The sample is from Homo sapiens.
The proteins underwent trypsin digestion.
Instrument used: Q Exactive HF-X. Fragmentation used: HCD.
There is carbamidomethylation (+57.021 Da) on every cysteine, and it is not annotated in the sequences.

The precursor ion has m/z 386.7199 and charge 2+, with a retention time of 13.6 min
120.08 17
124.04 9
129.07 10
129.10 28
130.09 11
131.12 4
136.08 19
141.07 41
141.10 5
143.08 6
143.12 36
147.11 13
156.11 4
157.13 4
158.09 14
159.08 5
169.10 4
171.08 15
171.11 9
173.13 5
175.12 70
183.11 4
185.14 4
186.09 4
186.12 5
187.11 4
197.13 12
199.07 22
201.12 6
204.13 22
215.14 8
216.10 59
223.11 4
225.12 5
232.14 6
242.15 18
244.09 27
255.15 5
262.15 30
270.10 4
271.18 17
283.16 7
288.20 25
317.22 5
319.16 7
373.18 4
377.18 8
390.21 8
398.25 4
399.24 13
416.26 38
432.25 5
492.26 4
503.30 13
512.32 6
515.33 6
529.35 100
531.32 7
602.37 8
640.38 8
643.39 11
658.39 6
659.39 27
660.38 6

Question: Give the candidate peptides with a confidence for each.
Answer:
  EGGIQLR [0.98]

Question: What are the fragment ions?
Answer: 529.35 [y4], 175.12 [y1], 216.10 [a3], 416.26 [y3], 143.12 [internal GI-CO], 244.09 [b3], 288.20 [y2], 242.15 [internal IQ], 271.18 [y2-NH3], 158.09 [y1-NH3], 399.24 [y3-NH3], 643.39 [y6], 171.11 [internal GI], 512.32 [y4-NH3], 159.08 [a2], 398.25 [y3-H2O]